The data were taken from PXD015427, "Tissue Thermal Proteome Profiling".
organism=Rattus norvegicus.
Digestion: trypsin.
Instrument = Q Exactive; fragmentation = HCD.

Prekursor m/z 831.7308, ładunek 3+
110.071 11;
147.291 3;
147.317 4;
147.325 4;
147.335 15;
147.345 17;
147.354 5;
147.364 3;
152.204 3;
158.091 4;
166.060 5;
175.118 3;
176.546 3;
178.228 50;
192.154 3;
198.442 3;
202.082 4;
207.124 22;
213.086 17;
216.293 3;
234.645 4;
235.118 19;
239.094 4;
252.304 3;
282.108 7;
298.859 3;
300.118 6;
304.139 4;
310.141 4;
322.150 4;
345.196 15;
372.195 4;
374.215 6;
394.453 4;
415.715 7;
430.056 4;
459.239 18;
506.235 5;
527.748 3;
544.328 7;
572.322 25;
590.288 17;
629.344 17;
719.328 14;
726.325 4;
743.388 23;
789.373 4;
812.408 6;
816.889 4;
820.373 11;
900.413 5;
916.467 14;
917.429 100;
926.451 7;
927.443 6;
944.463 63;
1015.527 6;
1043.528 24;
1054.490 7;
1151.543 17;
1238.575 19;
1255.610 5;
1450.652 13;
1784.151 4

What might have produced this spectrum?
(+229.16)-DNLGNSNVPDSPHPTESEAAGR, near certain

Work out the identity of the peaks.
* 110.071 = H immonium
* 158.091 = y(1)-NH3
* 175.118 = y(1)
* 202.082 = int(NS)
* 207.124 = int(PH-CO)
* 213.086 = int(PD)
* 235.118 = int(PH)
* 282.108 = int(PDS-H2O)
* 300.118 = int(PDS)
* 304.139 = int(SPH-H2O)
* 322.150 = int(SPH)
* 345.196 = b(1)
* 374.215 = y(4)
* 459.239 = b(2)
* 527.748 = y(10)++
* 544.328 = a(3)
* 572.322 = b(3)
* 590.288 = y(6)
* 629.344 = b(4)
* 719.328 = y(7)
* 743.388 = b(5)
* 812.408 = b(6)-H2O
* 820.373 = y(8)
* 916.467 = a(7)
* 917.429 = y(9)
* 926.451 = b(7)-H2O
* 927.443 = b(7)-NH3
* 944.463 = b(7)
* 1043.528 = b(8)
* 1054.490 = y(10)
* 1151.543 = y(11)
* 1238.575 = y(12)
* 1255.610 = b(10)
* 1450.652 = y(14)

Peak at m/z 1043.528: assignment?
m/z 1043.528 is due to b(8), that is, the first 8 residues (DNLGNSNV), charge 1+.

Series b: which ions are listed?
b1, b2, b3, b4, b5, b7, b8 and b10.

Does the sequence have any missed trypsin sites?
Zero missed sites.